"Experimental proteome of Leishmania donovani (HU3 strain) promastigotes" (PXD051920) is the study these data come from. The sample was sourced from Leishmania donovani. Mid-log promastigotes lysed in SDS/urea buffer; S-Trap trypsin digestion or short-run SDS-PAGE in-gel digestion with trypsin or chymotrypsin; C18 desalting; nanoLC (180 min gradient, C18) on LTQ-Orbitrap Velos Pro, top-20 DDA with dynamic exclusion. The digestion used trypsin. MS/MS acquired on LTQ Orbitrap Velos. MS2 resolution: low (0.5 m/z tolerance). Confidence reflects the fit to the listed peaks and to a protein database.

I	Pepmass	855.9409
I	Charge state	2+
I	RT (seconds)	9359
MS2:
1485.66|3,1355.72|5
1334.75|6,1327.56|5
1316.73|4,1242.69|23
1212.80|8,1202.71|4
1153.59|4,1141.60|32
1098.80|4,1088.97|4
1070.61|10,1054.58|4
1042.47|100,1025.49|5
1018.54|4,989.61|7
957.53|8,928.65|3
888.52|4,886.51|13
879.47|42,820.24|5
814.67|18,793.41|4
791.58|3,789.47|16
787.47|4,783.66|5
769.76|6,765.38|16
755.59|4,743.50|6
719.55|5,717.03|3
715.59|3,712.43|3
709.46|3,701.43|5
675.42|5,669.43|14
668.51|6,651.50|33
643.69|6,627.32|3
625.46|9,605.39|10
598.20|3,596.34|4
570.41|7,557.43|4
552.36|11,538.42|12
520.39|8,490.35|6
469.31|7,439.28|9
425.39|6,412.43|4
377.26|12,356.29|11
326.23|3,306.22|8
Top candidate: LLELTVYNC[Carbamidomethyl]DLAMR [0.99]
Mods: carbamidomethylation on C9
Formula: C74H123N19O23S2
Precursor mass error: +11.2 ppm
Bonds covered: 10 of 13
Order not fixed by the main ion series: L1-E3, M13-R14
Fragment ions:
  306.22 y2+
  356.29 b3+
  377.26 y3+
  469.31 b4+
  490.35 y4+
  552.36 b5-H2O+
  570.41 b5+
  605.39 y5+
  651.50 b6-H2O+
  669.43 b6+
  765.38 y6+
  814.67 b7-H2O+
  879.47 y7+
  928.65 b8-H2O+
  1025.49 y8-NH3+
  1042.47 y8+
  1141.60 y9+
  1242.69 y10+
  1316.73 b11-H2O+
  1334.75 b11+
  1355.72 y11+